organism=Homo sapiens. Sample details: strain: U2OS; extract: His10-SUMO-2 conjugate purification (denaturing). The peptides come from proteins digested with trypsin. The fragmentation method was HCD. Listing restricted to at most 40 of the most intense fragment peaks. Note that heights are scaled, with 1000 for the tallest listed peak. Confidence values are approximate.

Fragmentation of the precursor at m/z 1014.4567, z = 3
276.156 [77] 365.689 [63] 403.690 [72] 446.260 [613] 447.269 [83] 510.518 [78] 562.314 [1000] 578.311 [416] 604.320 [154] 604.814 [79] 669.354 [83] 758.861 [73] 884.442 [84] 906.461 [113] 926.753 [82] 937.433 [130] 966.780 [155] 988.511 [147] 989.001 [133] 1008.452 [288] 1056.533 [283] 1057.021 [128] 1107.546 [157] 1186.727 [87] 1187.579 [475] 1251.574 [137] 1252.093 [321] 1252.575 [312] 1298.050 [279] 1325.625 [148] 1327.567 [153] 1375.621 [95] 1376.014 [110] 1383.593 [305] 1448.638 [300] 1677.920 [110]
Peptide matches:
* GSSC[Carbamidomethyl]FEC[Carbamidomethyl]THYQSFLEYREVVDGLEK at M+1, fairly high, 90%
Modified residues: carbamidomethylation on C4 and carbamidomethylation on C7
Matched intensity: 31%
Species: Homo sapiens
Precursor neutral mass: 3040.348 Da (M+1 peak)
Order taken from the database: G1-S2, S3-F5, E6-T8, H9-Y10, Q11-E15, Y16-D21, G22-L23, E24-K25
Peak annotations:
y(4)+ 446.260
y(23)++ 1448.638
prec-NH3+++ 1008.452
y(17)++ 1056.533
b(21)++ 1298.050
y(10)++ 604.320
y(20)++ 1251.574
y(15)++ 906.461
y(2)+ 276.156